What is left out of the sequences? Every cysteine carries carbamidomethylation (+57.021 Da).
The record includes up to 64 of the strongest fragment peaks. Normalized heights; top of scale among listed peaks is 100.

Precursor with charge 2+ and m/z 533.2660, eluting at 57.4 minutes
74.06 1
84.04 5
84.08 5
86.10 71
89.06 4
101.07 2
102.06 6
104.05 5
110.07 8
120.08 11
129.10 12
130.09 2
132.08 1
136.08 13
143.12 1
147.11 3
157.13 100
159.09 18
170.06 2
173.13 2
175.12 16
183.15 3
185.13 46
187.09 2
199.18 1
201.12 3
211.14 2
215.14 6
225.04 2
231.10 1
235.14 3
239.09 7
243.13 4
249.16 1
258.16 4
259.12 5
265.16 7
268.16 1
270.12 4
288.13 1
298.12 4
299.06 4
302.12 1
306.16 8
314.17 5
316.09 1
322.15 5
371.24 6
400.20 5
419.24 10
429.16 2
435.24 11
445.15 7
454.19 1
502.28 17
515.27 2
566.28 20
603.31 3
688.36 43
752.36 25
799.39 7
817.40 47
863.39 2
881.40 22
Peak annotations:
* 157.13 = a2+
* 86.10 = immonium L/I
* 817.40 = y6-CH4SO+
* 185.13 = b2+
* 688.36 = y5-CH4SO+
* 752.36 = y5+
* 881.40 = y6+
* 566.28 = y4+
* 159.09 = immonium W
* 502.28 = y4-CH4SO+
* 175.12 = y1+
* 419.24 = y3+
* 306.16 = y2+
* 215.14 = internal LE-CO
* 102.06 = immonium E
* 84.04 = immonium E-H2O
* 104.05 = immonium M
* 314.17 = b3+
* 243.13 = internal LE
* 863.39 = y6-H2O+
Sequence: ALEWM[Oxidation]LMR
Probability: 65%
Competing matches: ALEWMLM[Oxidation]R, probability 35%
Observed mass: 1064.517 Da

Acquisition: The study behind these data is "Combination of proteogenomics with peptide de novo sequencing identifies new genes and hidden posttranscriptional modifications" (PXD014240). Biological source: Sordaria macrospora. Proteins were cut into peptides with trypsin.